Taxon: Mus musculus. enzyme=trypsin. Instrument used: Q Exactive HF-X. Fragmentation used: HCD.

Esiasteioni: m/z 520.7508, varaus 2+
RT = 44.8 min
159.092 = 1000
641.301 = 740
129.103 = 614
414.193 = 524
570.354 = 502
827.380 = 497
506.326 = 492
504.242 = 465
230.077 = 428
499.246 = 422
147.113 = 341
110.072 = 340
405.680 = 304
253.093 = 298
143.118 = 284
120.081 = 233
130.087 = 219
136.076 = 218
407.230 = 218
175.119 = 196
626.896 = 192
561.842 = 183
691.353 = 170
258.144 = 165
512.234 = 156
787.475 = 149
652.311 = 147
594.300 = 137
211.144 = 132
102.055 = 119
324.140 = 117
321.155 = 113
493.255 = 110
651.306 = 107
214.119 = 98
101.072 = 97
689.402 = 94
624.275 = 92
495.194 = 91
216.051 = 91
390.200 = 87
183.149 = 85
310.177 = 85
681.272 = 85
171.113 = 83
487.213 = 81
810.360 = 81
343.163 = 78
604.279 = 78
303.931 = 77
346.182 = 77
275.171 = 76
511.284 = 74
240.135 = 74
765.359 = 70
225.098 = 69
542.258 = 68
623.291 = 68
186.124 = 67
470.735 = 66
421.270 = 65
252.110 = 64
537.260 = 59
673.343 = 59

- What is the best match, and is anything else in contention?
  1. (carb)-GIWHNNEK, probability 85%
2. other, probability 15%

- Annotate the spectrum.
  102.055,imm E
110.072,imm H
129.103,y1-H2O
130.087,y1-NH3
147.113,y1
159.092,imm W
186.124,a2
214.119,b2
252.110,internal HN
258.144,y2-H2O
321.155,y5²⁺
390.200,y3
405.680,y6-NH3²⁺
414.193,y6²⁺
470.735,y7²⁺
487.213,y4-NH3
495.194,internal HNNE
504.242,y4
512.234,p-NH3²⁺
537.260,b4
623.291,y5-H2O
624.275,y5-NH3
641.301,y5
651.306,b5
810.360,y6-NH3
827.380,y6

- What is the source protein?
  Creatine kinase U-type, mitochondrial (Ckmt1, P30275), residues 250 to 257.

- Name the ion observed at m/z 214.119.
  For m/z 214.119, the assignment is b2: the first 2 residues (GI), charge 1+.

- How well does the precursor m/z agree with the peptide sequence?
  Taking 520.7490 as the calculated m/z, the error equals +3.4 ppm.

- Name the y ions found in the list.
  y1, y3, y4, y5, y6 and y7.